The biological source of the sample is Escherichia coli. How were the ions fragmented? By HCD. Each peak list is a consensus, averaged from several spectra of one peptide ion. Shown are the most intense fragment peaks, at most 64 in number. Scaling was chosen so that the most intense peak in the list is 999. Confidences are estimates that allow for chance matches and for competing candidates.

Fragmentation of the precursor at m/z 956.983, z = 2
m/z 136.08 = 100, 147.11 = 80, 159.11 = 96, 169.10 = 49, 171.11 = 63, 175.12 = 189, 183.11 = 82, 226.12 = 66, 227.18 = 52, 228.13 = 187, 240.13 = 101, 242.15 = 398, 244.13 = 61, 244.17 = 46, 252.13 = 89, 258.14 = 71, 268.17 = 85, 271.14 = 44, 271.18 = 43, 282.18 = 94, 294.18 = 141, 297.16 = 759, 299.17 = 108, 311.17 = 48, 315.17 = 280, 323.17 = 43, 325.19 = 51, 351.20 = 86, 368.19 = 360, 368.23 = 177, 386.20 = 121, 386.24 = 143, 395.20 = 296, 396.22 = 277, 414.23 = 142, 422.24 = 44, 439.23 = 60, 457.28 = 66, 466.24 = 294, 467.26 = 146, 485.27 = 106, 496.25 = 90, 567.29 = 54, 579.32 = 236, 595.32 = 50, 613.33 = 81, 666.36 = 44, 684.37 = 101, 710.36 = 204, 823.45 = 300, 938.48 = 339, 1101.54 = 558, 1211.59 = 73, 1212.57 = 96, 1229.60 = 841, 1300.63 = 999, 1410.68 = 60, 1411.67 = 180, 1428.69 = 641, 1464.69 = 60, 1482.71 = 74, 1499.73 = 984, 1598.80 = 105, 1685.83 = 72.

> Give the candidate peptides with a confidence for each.
AGVSVAQAQYDLMLAGYR - 99%

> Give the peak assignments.
immonium Y 136.08; internal VA 171.11; y1 175.12; internal GVS-H2O 226.12; b3 228.13; internal SVA-H2O 240.13; internal LAG 242.15; internal GVS 244.13; internal SVA 258.14; internal AQA 271.14; b4-H2O 297.16; internal VAQ 299.17; b4 315.17; internal SVAQ 386.20; a5 386.24; y3 395.20; b5-H2O 396.22; b5 414.23; a6 457.28; y4 466.24; b6-H2O 467.26; b6 485.27; y5 579.32; b7-H2O 595.32; b7 613.33; b8-H2O 666.36; b8 684.37; y6 710.36; y7 823.45; y8 938.48; y9 1101.54; y10-H2O 1211.59; y10-NH3 1212.57; y10 1229.60; y11 1300.63; y12-H2O 1410.68; y12-NH3 1411.67; y12 1428.69; y13-NH3 1482.71; y13 1499.73; y14 1598.80; y15 1685.83